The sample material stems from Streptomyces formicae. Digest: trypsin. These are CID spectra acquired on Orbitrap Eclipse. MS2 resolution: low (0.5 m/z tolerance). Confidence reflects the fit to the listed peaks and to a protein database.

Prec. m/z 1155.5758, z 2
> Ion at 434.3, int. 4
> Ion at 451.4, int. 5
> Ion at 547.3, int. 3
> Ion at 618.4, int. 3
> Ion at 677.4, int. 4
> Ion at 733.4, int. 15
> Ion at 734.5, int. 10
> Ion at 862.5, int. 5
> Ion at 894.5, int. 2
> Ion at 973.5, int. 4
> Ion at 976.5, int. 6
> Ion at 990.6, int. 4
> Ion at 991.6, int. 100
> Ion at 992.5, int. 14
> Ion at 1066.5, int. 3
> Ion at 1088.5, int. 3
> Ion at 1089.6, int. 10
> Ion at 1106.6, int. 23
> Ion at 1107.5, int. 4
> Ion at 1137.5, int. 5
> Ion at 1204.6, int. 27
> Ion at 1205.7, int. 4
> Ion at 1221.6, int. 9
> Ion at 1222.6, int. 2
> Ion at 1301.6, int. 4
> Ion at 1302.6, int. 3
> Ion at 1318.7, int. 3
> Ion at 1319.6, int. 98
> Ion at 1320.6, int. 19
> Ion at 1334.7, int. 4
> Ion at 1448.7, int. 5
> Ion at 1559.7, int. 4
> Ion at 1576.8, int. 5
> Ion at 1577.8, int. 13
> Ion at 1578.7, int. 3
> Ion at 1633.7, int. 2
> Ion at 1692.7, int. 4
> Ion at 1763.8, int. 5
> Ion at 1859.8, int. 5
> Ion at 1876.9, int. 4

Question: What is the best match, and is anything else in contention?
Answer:
  (+304.21)-EIADENIDDPC(+57.02)GPEK(+304.21), 99%

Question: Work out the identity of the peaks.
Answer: 991.6 (y_6), 1319.6 (b_9), 1204.6 (b_8), 1106.6 (y_7), 1320.6 (b_9+i), 733.4 (b_4), 992.5 (y_6+i), 1577.8 (y_11), 734.5 (y_4), 1089.6 (b_7), 1221.6 (y_8), 976.5 (b_6), 1448.7 (y_10), 1859.8 (b_14), 1576.8 (b_11), 451.4 (y_1), 862.5 (b_5), 1763.8 (y_13), 677.4 (y_3), 1205.7 (b_8+i), 1107.5 (y_7+i), 1876.9 (y_14), 973.5 (y_6-18), 1334.7 (y_9), 1692.7 (y_12), 1301.6 (b_9-18), 547.3 (b_2), 618.4 (b_3), 1088.5 (y_7-18), 1578.7 (y_11+i), 894.5 (y_5), 1222.6 (y_8+i), 1633.7 (b_12)

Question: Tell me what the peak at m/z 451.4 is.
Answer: The peak at m/z 451.4 belongs to y_1, i.e. the last residue (K), charge 1+.

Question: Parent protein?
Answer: Putative integrin-like protein (KY5_0175c, A0A291Q101), residues 289 to 303.

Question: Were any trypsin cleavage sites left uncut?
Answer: Zero.